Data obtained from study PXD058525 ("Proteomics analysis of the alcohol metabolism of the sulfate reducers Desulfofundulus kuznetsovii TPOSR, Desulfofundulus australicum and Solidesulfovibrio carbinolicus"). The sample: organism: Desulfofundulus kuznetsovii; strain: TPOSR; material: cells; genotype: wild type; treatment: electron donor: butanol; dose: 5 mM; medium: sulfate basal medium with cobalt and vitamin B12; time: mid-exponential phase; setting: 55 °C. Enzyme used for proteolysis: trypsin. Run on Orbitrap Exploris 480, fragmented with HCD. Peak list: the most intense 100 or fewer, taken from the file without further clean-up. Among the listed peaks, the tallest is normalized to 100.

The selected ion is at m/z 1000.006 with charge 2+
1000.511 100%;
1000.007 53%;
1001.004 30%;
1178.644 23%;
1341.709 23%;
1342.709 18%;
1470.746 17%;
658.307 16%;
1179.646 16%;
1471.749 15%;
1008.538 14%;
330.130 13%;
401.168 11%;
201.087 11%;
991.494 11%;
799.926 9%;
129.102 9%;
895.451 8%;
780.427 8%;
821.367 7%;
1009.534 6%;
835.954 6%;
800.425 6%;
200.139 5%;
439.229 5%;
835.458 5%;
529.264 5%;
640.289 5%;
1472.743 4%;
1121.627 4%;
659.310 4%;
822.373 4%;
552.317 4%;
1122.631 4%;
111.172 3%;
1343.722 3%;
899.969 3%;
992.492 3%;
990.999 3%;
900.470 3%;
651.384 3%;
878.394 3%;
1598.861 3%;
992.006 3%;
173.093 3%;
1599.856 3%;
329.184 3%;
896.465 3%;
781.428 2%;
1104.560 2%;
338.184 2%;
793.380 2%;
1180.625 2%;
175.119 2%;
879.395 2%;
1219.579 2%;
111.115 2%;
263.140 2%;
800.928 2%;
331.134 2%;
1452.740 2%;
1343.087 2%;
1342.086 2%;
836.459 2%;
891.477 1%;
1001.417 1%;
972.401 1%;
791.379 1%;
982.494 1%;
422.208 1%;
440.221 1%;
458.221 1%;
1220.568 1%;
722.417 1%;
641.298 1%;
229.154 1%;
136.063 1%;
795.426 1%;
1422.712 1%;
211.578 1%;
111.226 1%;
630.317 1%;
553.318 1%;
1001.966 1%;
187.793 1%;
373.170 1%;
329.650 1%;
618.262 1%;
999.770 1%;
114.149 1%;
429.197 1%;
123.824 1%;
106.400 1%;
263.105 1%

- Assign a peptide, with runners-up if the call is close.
  AEEAKEYGIIDEVLTYR
P(correct): 0.99
Other candidates: nothing close

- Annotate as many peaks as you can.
  a2 (173.093), y1 (175.119), internal AK (200.139), b2 (201.087), internal EAK (329.184), b3 (330.130), b3 isotope (331.134), y2 (338.184), a4 (373.170), b4 (401.168), y3-NH3 (422.208), y3 (439.229), b5 (529.264), y4 (552.317), y4 isotope (553.318), b6-H2O (640.289), b6-H2O isotope (641.298), y5 (651.384), b6 (658.307), b6 isotope (659.310), y6 (780.427), y6 isotope (781.428), a7 (793.380), y13++ (799.926), y13++ isotope (800.425), y13++ 2nd isotope (800.928), b7 (821.367), b7 isotope (822.373), b8 (878.394), b8 isotope (879.395), y7 (895.451), y15++ (899.969), y15++ isotope (900.470), prec-H2O++ (990.999), prec-NH3++ (991.494), prec++ (1000.007), prec++ isotope (1000.511), y8 (1008.538), y8 isotope (1009.534), b10 (1104.560), y9 (1121.627), y9 isotope (1122.631), y10 (1178.644), y10 isotope (1179.646), b11 (1219.579), y11 (1341.709), y11 isotope (1342.709), y11 2nd isotope (1343.722), y12-H2O (1452.740), y12 (1470.746), y12 isotope (1471.749), y12 2nd isotope (1472.743), y13 (1598.861), y13 isotope (1599.856)

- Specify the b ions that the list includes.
  b2, b3, b4, b5, b6, b7, b8, b10 and b11.

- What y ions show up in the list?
  y1, y2, y3, y4, y5, y6, y7, y8, y9, y10, y11, y12, y13 and y15.

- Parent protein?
  ATP-dependent Clp protease proteolytic subunit (clpP, A0A1M6IYQ1, Desulfofundulus thermosubterraneus), residues 178 to 194.

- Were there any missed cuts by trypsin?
  1 missed, following K5.